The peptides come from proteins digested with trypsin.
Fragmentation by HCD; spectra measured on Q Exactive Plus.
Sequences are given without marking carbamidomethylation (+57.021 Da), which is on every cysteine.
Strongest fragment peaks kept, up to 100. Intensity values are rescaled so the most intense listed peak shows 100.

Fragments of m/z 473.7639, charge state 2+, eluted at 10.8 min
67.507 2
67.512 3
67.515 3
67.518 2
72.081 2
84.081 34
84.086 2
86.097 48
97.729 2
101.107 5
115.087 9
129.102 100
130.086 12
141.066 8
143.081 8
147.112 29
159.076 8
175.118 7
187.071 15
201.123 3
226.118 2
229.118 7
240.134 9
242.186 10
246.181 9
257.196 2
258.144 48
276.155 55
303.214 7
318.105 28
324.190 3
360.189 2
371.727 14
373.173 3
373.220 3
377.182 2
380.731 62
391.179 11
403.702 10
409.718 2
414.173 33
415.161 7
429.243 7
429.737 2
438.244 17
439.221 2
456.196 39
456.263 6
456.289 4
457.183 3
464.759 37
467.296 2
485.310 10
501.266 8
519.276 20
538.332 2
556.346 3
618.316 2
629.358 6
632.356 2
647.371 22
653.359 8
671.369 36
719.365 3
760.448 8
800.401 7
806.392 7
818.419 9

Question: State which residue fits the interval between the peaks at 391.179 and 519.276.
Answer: Observed 128.097, residue mass 128.095, matched to lysine (K).

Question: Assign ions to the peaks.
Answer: 147.112 [y1 +K], 276.155 [y2 +E], 391.179 [y3 +D], 519.276 [y4 +K], 647.371 [y5 +K], 324.190 [y5++], 760.448 [y6 +L], 380.731 [y6++], 438.244 [y7++ +D], 187.071 [b2 +AD], 556.346 [b5 +LKK], 671.369 [b6 +D], 129.102 [y1-H2O], 130.086 [y1-NH3], 258.144 [y2-H2O], 373.173 [y3-H2O], 501.266 [y4-H2O], 629.358 [y5-H2O], 371.727 [y6-H2O++], 429.243 [y7-H2O++], 538.332 [b5-H2O], 653.359 [b6-H2O], 159.076 [a2], 464.759 [p-H2O++], 201.123 [internal-DL-CO], 229.118 [internal-DL], 242.186 [internal-LK], 257.196 [internal-KK], 485.310 [internal-DLKK], 84.081 [imm K-NH3], 86.097 [imm L/I], 101.107 [imm K]

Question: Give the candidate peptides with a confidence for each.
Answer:
- ADLKKDEK - 90%

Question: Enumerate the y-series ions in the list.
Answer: y1, y2, y3, y4, y5, y6 and y7.

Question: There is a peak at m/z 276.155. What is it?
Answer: m/z 276.155 represents y2, namely the last 2 residues (EK), charge 1+.